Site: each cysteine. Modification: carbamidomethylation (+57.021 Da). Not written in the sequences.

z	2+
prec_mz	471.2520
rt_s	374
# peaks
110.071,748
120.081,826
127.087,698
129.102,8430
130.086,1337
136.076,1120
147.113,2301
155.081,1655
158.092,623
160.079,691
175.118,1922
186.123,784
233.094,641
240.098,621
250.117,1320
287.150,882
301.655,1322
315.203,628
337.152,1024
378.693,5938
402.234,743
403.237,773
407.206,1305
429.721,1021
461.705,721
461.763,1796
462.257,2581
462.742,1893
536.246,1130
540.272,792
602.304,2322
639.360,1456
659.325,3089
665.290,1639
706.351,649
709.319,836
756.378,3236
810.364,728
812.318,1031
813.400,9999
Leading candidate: KGPGPGSWR
Confidence: 99%
Mods: none; Molecular formula: C42H64N14O11; Calculated monoisotopic mass: 940.4879 Da; Error: +1.6 ppm; Backbone bonds with an ion: 5 of 8; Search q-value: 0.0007; Measured neutral mass: 940.489 Da
Fragment matches: int. GP-28 127.087; int. GP 155.081; y1-17 158.092; y1 175.118; b2 186.123; y5^2+ 301.655; y7^2+ 378.693; y8^2+ 407.206; p-17^2+ 462.742; y5 602.304; y6 659.325; y7 756.378; y8 813.400

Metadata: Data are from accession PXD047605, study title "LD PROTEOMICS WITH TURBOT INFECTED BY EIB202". Material from Scophthalmus maximus was analysed. Sample conditions: material: liver lipid droplets; time: 48 hours post-injection; treatment: PBS injection (control). Cleavage enzyme: trypsin. The measurements used Q Exactive HF as the mass spectrometer and HCD for fragmentation.